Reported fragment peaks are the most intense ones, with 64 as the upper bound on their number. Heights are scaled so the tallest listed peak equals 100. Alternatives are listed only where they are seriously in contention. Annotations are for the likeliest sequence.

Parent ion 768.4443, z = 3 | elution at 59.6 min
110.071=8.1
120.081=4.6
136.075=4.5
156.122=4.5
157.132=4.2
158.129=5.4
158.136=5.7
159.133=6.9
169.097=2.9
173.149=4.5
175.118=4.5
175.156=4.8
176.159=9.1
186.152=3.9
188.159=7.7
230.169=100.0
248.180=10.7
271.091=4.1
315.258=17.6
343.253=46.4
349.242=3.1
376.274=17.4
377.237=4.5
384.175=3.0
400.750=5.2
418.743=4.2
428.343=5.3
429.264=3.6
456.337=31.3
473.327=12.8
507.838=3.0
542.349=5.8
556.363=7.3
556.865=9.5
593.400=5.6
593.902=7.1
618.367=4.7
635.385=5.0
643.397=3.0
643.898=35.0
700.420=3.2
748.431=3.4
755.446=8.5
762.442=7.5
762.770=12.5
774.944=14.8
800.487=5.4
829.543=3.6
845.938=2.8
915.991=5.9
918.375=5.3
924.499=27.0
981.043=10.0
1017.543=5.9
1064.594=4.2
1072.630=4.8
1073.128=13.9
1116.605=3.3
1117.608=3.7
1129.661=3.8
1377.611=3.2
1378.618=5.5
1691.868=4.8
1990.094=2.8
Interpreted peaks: 376.274 is y1, 473.327 is y2, 800.487 is y5, 400.750 is y5++, 643.898 is y7++, 774.944 is y9++, 924.499 is y12++, 981.043 is y13++, 343.253 is b1, 456.337 is b2, 755.446 is b5, 1017.543 is b7, 635.385 is y7-NH3++, 915.991 is y12-NH3++, 315.258 is a1, 428.343 is a2, 762.442 is precursor-H2O+++, 762.770 is precursor-NH3+++, 120.081 is imm. F, 230.169 is cleaved tag
Possible sequences:
- [+229.1629]-LLPSDFDK[+229.1629]EGNRPK[+229.1629] | confident, 99%
Modifications: a TMT 6/10/11-plex tag on the N-terminus, a TMT 6/10/11-plex tag on K8 and a TMT 6/10/11-plex tag on K14 | Precursor mass error: -6.2 ppm | Matched intensity: 63% | Bonds covered: 7 of 13 | Protein's organism: Mus musculus | Residues whose order the peaks leave open: P3-D5, F6-D7, K8-E9, G10-R12

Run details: Source species: Mus musculus. Conditions of this sample: material: CD4+ T cell blasts; extract: streptavidin affinity purification; mixed: p110δ-AviTag vs control pull-down, unstimulated vs TCR-stimulated. The proteins had been digested by trypsin. Instrument used: Q Exactive Plus. Fragmentation used: HCD.